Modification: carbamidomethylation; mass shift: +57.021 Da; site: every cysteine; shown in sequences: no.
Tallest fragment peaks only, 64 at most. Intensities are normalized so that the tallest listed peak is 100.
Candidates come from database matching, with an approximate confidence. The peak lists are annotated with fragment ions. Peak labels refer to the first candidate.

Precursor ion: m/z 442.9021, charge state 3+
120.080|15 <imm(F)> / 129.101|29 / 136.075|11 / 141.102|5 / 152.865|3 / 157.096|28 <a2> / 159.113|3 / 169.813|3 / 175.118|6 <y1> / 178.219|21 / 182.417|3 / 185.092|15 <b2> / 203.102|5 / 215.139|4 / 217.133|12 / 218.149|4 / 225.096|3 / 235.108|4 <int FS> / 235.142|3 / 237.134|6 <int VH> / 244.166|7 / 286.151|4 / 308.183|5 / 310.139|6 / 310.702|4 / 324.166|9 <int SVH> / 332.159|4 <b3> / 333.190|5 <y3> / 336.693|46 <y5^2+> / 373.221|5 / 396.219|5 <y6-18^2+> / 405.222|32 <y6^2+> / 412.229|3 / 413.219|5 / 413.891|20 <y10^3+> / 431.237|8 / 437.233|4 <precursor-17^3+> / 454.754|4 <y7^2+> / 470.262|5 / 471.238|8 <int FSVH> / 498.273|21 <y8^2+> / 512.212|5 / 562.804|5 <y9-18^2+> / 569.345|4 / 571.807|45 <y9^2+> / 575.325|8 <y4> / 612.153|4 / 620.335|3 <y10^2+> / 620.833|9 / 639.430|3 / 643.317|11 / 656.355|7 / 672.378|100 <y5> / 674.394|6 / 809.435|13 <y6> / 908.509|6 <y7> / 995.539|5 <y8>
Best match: SPFSVHPK[GG]TGR
ID confidence: 0.99
Chemical formula: C58H91N19O17
Theoretical neutral mass: 1325.6840 Da
Intensity explained: 67%
Bond coverage: 9 of 10
Organism: Homo sapiens
Order taken from the database: T9-G10

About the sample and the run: Species of origin: Homo sapiens. Experimental condition: strain: HEK293T; material: cells; genotype: mysterin wild type overexpression; extract: K-ε-GG ubiquitin remnant peptide enrichment. Proteins were subjected to digestion with trypsin. The instrument in this experiment was Orbitrap Fusion Lumos; ions were fragmented by HCD.